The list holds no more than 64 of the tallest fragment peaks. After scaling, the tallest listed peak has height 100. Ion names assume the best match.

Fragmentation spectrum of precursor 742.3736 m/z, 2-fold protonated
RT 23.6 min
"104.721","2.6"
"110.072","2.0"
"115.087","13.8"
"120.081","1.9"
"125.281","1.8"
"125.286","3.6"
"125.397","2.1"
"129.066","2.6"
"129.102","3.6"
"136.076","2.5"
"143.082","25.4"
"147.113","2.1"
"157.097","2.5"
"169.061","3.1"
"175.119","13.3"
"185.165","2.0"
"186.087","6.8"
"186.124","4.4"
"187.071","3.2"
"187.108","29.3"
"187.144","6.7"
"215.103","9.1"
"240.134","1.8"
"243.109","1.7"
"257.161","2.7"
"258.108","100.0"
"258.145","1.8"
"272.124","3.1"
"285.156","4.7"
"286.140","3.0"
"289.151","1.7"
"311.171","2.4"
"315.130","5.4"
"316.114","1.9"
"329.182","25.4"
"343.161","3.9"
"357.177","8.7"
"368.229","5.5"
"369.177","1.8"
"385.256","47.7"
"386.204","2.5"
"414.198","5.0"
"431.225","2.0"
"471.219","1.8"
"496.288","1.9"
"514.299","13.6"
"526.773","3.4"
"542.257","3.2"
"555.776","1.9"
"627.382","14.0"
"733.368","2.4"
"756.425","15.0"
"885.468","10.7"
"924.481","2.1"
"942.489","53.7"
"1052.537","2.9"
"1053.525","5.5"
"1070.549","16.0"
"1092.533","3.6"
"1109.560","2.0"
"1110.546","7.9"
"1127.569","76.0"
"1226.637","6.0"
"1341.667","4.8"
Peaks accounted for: 258.108 b3, 1127.569 y10, 942.489 y8, 385.256 y3, 187.108 DV-28 internal, 143.082 b2, 329.182 a4, 1070.549 y9, 756.425 y6, 627.382 y5, 115.087 a2, 514.299 y4, 175.119 y1, 885.468 y7, 215.103 DV internal, 357.177 b4, 1110.546 y10-17, 186.087 GQ internal, 1226.637 y11, 368.229 y3-17, 1053.525 y9-17, 315.130 QGE internal, 414.198 b5, 1341.667 y12, 285.156 VGQ internal, 343.161 ADVG internal, 129.102 VG-28 internal, 526.773 y9-18^2, 187.071 AD internal, 542.257 b6, 272.124 DVG internal, 286.140 ADV internal, 1052.537 y9-18, 157.097 VG internal, 386.204 a5, 733.368 parent-18^2, 924.481 y8-18, 1109.560 y10-18, 555.776 y10-17^2, 496.288 y4-18, 316.114 GEE internal, 243.109 GQG internal
Match: AADVGQGEELEPLR
How sure: 99%
Modifications: none
Share of listed intensity explained: 91%
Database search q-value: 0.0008
Source protein: Argininosuccinate synthase (argG, A3DBU1)
Location: 36-49
Peptide ends: one end was not made by the enzyme
Residues whose order the peaks leave open: P12-L13

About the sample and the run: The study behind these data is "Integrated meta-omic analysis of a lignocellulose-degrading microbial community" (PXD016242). Recorded for this sample: organism: SEM1b microbial consortium (Ruminiclostridium thermocellum, Coprothermobacter proteolyticus, Methanothermobacter thermautotrophicus and others); material: cells from culture; medium: spruce cellulose medium; time: 38 h. Peptides were produced with trypsin as the protease. Peptides were fragmented with HCD and the spectra were recorded on Q Exactive.